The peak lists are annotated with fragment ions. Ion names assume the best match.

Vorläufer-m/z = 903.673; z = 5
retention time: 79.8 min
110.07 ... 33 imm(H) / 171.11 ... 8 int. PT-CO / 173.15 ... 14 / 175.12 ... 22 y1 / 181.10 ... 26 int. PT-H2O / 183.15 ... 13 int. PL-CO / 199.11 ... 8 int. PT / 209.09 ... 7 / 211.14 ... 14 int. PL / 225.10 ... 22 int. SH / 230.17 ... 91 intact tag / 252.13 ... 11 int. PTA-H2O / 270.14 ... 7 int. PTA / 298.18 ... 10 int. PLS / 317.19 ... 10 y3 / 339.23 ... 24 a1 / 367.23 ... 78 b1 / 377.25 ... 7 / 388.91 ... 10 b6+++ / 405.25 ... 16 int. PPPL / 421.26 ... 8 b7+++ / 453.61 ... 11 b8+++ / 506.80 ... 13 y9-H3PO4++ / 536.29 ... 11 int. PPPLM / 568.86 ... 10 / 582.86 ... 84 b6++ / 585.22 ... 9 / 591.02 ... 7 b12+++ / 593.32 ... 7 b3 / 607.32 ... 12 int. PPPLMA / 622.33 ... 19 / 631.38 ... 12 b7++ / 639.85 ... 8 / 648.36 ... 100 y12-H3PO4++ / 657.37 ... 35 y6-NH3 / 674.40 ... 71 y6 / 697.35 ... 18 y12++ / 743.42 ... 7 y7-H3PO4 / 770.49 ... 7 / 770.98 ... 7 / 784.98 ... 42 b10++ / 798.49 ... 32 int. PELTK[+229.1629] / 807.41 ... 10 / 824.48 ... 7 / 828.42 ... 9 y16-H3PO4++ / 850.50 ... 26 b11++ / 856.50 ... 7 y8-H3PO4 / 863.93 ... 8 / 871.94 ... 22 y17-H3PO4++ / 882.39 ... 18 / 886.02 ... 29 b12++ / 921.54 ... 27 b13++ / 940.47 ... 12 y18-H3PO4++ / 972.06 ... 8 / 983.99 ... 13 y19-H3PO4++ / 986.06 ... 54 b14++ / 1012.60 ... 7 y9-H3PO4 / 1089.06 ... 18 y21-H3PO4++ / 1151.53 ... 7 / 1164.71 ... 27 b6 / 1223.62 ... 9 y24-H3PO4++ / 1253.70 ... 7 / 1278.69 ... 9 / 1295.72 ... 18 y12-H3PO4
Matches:
#1 [+229.1629]-HPELTK[+229.1629]PPPLMAAEPTAPLSHSASSDPADRLS[+79.9663]PFLAAR (secure)
Elemental formula: C192[13C]8H320N51[15N]2O61PS
Theoretical neutral mass: 4513.3235 Da
Share of listed intensity explained: 88%
Bonds covered: 14 of 37
Order not shown by the fragments: P2-E3, L4-K6, P9-L10, P15-D26, P27-S32, P33-L35

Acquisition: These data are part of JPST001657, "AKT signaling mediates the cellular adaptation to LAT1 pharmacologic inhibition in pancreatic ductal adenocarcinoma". Origin (species): Homo sapiens. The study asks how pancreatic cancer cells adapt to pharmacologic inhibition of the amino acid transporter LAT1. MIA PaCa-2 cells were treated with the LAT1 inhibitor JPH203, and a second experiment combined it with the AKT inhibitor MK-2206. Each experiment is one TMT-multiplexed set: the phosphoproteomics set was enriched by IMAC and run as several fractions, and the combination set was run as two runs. The sample was digested using trypsin. The measurements were made on Q Exactive.